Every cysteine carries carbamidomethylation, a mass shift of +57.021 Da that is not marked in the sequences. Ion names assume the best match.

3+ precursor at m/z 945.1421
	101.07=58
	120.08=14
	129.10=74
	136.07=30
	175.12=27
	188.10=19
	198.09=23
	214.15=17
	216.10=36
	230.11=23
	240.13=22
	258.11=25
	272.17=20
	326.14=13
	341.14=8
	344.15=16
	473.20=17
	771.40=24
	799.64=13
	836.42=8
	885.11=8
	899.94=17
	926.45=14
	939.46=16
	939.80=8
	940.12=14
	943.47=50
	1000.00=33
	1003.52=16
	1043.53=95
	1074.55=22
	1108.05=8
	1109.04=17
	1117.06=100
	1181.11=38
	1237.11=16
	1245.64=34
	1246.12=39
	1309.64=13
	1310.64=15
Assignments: {"175.12": "y1", "272.17": "y2", "771.40": "y13++", "943.47": "y16++", "1000.00": "y17++", "1043.53": "y18++", "1117.06": "y19++", "1181.11": "y20++", "216.10": "b2", "344.15": "b3", "473.20": "b4", "1003.52": "y8-NH3", "1108.05": "y19-H2O++", "1237.11": "y21-NH3++", "198.09": "b2-H2O", "326.14": "b3-H2O", "188.10": "a2", "939.46": "precursor-NH3+++", "230.11": "TQ internal", "258.11": "QE internal", "101.07": "immonium Q", "120.08": "immonium F", "136.07": "immonium Y"}
Leading candidate: NTQEKFSLSQESSYIATQYSLRPR, 0.90
Modifications: none
Calculated monoisotopic mass: 2832.4042 Da
Mass error: +0.1 ppm
Precursor neutral mass: 2832.404 Da

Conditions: The sample originates from Homo sapiens. Conditions of this sample: material: peripheral blood mononuclear cells; treatment: untreated control; extract: nuclear proteins; method: Q Exactive LC-MS/MS. Digestion: trypsin. Fragmentation method: HCD.